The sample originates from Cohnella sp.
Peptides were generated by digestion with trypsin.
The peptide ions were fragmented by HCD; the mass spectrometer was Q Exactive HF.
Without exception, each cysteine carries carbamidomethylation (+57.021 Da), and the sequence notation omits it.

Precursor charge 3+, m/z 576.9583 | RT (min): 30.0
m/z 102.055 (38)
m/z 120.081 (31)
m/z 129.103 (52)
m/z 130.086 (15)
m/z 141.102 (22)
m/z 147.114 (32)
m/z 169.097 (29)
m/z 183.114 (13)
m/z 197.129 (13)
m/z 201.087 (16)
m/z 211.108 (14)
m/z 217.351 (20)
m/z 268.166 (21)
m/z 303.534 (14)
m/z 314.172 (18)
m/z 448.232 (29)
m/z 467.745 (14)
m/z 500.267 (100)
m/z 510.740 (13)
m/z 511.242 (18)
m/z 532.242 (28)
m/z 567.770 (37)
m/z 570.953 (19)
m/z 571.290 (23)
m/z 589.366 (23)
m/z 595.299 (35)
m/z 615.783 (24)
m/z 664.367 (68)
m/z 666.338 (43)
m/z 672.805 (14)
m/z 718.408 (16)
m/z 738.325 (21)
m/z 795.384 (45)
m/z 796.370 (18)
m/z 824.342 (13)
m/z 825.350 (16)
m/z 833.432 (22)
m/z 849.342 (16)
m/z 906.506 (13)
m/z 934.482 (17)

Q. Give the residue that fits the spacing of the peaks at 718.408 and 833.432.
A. The spacing comes out at 115.024. That corresponds to aspartate (D), residue mass 115.027.

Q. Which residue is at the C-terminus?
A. Lysine, written K.

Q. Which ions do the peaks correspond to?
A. 102.06 [immonium E] | 120.08 [immonium F] | 129.10 [y1-18] | 130.09 [y1-17] | 147.11 [y1] | 448.23 [b3] | 467.75 [y8^2] | 570.95 [p-18^3] | 571.29 [p-17^3] | 589.37 [y5] | 595.30 [b4] | 666.34 [b5] | 718.41 [y6] | 795.38 [b6] | 833.43 [y7] | 934.48 [y8]

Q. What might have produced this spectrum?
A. RQYFAETDETVNKK (99%)

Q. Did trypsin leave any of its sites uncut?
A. 2, C-terminal to R1 and K13.

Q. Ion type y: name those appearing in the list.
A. y1, y5, y6, y7 and y8.

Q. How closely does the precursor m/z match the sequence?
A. The computed m/z is 576.9566; the error is therefore +3.0 ppm.

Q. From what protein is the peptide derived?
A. Triosephosphate isomerase (tpiA, A0ABT6TPL9, Cohnella hashimotonis), residues 99 to 112.